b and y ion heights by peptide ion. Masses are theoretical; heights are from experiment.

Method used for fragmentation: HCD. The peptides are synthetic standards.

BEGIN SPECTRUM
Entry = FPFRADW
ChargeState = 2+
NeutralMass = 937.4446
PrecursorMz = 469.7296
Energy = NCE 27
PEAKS
* 205.097 ... 5 "y1"
* 245.128 ... 5 "b2"
* 320.124 ... 1 "y2"
* 347.669 ... 1 "y5++"
* 367.685 ... 3 "b6++"
* 391.161 ... 1 "y3"
* 396.195 ... 100 "y6++"
* 547.262 ... 4 "y4"
* 548.298 ... 1 "b4"
* 619.335 ... 1 "b5"
* 694.331 ... 34 "y5"
* 734.362 ... 6 "b6"
* 791.383 ... 38 "y6"
END SPECTRUM

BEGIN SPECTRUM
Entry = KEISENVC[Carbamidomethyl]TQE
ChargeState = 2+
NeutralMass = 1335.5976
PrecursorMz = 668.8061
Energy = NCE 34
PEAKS
* 148.060 ... 48 "y1"
* 258.145 ... 17 "b2"
* 276.119 ... 54 "y2"
* 351.177 ... 16 "b6++"
* 371.229 ... 55 "b3"
* 377.167 ... 27 "y3"
* 400.711 ... 17 "b7++"
* 458.261 ... 11 "b4"
* 480.726 ... 3 "b8++"
* 537.197 ... 21 "y4"
* 587.304 ... 34 "b5"
* 701.346 ... 91 "b6"
* 800.415 ... 100 "b7"
* 960.445 ... 37 "b8"
* 1061.493 ... 14 "b9"
* 1189.552 ... 4 "b10"
END SPECTRUM

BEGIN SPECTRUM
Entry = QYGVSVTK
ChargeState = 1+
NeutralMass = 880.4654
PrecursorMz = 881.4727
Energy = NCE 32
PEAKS
* 248.160 ... 31 "y2"
* 349.151 ... 22 "b3"
* 434.261 ... 100 "y4"
* 535.251 ... 24 "b5"
* 590.351 ... 50 "y6"
* 735.367 ... 18 "b7"
END SPECTRUM

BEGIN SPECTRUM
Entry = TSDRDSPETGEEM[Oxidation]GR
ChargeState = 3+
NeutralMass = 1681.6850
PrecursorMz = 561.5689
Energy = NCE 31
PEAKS
* 189.087 ... 10 "b2"
* 232.140 ... 7 "y2"
* 331.641 ... 11 "b6++"
* 347.645 ... 6 "y6++"
* 379.176 ... 14 "y3"
* 380.167 ... 29 "b7++"
* 398.169 ... 37 "y7++"
* 444.688 ... 27 "b8++"
* 495.212 ... 23 "b9++"
* 508.218 ... 51 "y4"
* 511.216 ... 15 "y9++"
* 588.244 ... 8 "b11++"
* 637.261 ... 30 "y5"
* 662.274 ... 84 "b6"
* 694.282 ... 100 "y6"
* 747.810 ... 17 "y13++"
* 759.327 ... 12 "b7"
* 791.326 ... 20 "y14++"
* 795.330 ... 71 "y7"
* 888.369 ... 67 "b8"
* 924.373 ... 14 "y8"
* 989.417 ... 14 "b9"
* 1046.438 ... 8 "b10"
END SPECTRUM

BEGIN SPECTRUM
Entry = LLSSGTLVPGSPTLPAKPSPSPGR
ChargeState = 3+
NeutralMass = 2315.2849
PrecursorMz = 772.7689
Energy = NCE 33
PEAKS
* 175.119 ... 2 "y1"
* 227.175 ... 26 "b2"
* 232.140 ... 1 "y2"
* 314.207 ... 8 "b3"
* 329.193 ... 4 "y3"
* 349.185 ... 1 "y7++"
* 413.233 ... 3 "y8++"
* 416.225 ... 1 "y4"
* 458.261 ... 5 "b5"
* 497.277 ... 9 "y10++"
* 513.278 ... 6 "y5"
* 553.819 ... 2 "y11++"
* 559.309 ... 6 "b6"
* 600.310 ... 1 "y6"
* 604.343 ... 1 "y12++"
* 652.870 ... 17 "y13++"
* 672.393 ... 3 "b7"
* 696.386 ... 5 "y14++"
* 697.363 ... 38 "y7"
* 724.896 ... 4 "y15++"
* 771.461 ... 3 "b8"
* 773.423 ... 100 "y16++"
* 822.957 ... 12 "y17++"
* 825.458 ... 5 "y8"
* 879.499 ... 1 "y18++"
* 896.495 ... 3 "y9"
* 930.023 ... 1 "y19++"
* 958.534 ... 1 "y20++"
* 993.548 ... 45 "y10"
* 994.557 ... 32 "b21++"
* 1045.566 ... 1 "y22++"
* 1106.632 ... 3 "y11"
* 1207.679 ... 2 "y12"
* 1304.732 ... 6 "y13"
* 1391.764 ... 1 "y14"
* 1448.786 ... 2 "y15"
* 1545.838 ... 13 "y16"
* 1644.907 ... 1 "y17"
END SPECTRUM

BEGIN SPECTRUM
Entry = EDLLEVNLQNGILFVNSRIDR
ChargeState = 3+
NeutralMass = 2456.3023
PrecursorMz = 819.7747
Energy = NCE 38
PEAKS
* 175.119 ... 65 "y1"
* 245.077 ... 100 "b2"
* 290.146 ... 5 "y2"
* 358.161 ... 40 "b3"
* 380.707 ... 3 "y6++"
* 403.230 ... 6 "y3"
* 430.241 ... 2 "y7++"
* 471.245 ... 9 "b4"
* 503.775 ... 4 "y8++"
* 560.317 ... 8 "y9++"
* 600.288 ... 3 "b5"
* 616.859 ... 3 "y10++"
* 645.370 ... 11 "y11++"
* 646.363 ... 3 "y5"
* 702.391 ... 15 "y12++"
* 760.406 ... 2 "y6"
* 766.421 ... 18 "y13++"
* 822.963 ... 19 "y14++"
* 859.474 ... 3 "y7"
* 879.984 ... 33 "y15++"
* 929.518 ... 33 "y16++"
* 994.040 ... 29 "y17++"
* 1006.543 ... 5 "y8"
* 1050.582 ... 13 "y18++"
* 1084.589 ... 2 "b19++"
* 1107.124 ... 2 "y19++"
* 1119.627 ... 4 "y9"
* 1164.637 ... 1 "y20++"
* 1403.775 ... 2 "y12"
END SPECTRUM

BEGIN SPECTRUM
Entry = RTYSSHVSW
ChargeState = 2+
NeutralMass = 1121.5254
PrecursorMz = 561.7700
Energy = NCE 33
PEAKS
* 205.097 ... 17 "y1"
* 292.129 ... 29 "y2"
* 351.664 ... 2 "y6++"
* 366.675 ... 100 "b6++"
* 391.198 ... 1 "y3"
* 416.209 ... 20 "b7++"
* 459.725 ... 40 "b8++"
* 508.251 ... 3 "b4"
* 528.257 ... 1 "y4"
* 595.283 ... 45 "b5"
* 702.321 ... 2 "y6"
* 732.342 ... 61 "b6"
* 831.411 ... 15 "b7"
* 918.443 ... 3 "b8"
END SPECTRUM

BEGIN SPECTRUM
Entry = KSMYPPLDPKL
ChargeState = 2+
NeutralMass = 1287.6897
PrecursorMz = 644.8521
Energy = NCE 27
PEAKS
* 132.102 ... 1 "y1"
* 216.134 ... 2 "b2"
* 260.197 ... 5 "y2"
* 357.250 ... 89 "y3"
* 472.277 ... 3 "y4"
* 510.238 ... 17 "b4"
* 579.305 ... 1 "b10++"
* 607.291 ... 3 "b5"
* 682.413 ... 3 "y6"
* 779.466 ... 28 "y7"
* 817.428 ... 4 "b7"
* 932.455 ... 100 "b8"
* 942.529 ... 3 "y8"
* 1073.570 ... 5 "y9"
* 1160.602 ... 11 "y10"
END SPECTRUM